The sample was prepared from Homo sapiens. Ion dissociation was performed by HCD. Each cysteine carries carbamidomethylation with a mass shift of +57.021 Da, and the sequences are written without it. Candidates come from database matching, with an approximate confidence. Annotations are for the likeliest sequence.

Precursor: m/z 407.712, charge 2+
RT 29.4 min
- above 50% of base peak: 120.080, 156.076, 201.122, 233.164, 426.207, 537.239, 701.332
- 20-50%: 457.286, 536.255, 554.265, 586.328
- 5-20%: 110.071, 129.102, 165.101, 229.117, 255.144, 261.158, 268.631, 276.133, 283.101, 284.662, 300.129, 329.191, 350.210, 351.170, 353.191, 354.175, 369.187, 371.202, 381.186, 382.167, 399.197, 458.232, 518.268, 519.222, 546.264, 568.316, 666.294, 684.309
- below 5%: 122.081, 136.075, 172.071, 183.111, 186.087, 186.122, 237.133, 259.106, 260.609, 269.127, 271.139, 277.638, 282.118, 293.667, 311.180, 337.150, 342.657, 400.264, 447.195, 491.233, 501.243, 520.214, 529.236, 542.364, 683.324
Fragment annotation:
y1: 156.08
y2: 255.14
y3: 369.19
y4: 426.21
y5: 554.27
y5++: 277.64
y6: 701.33
y6++: 351.17
b2: 261.16
y2-H2O: 237.13
y5-NH3: 537.24
y6-NH3: 684.31
y6-NH3++: 342.66
b3-H2O: 371.20
a2: 233.16
precursor-NH3++: 399.20
GN internal: 172.07
QG internal: 186.09
GNV internal: 271.14
FQ internal: 276.13
QGN internal: 300.13
FQGN internal: 447.20
immonium H: 110.07
immonium F: 120.08
Peptide call: IFQGNVH
Probability correct: 0.99
Molecular formula: C37H55N11O10; Matched intensity: 65%; From protein: U5 small nuclear ribonucleoprotein 40 kDa protein (SNRNP40, Q96DI7); Organism: Homo sapiens